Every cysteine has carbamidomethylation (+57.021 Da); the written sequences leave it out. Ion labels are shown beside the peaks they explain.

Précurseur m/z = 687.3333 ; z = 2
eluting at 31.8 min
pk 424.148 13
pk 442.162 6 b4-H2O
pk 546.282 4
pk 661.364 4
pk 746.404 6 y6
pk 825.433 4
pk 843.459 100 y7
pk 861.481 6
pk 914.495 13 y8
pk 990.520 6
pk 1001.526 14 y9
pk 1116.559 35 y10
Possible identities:
* EQDSAPSLEELR [0.99]
Modified residues: none; Cleavages seen: 5 of 11; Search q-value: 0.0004; Order not shown by the fragments: E1-Q2, S7-R12

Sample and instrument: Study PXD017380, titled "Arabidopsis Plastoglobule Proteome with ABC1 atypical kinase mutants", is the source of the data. This sample is of Arabidopsis thaliana origin. Experimental condition: strain: Col-0; time: 2.5 weeks growth; medium: soil, 16 hour photoperiod. The digestion used trypsin. What were the spectra measured on? Q Exactive.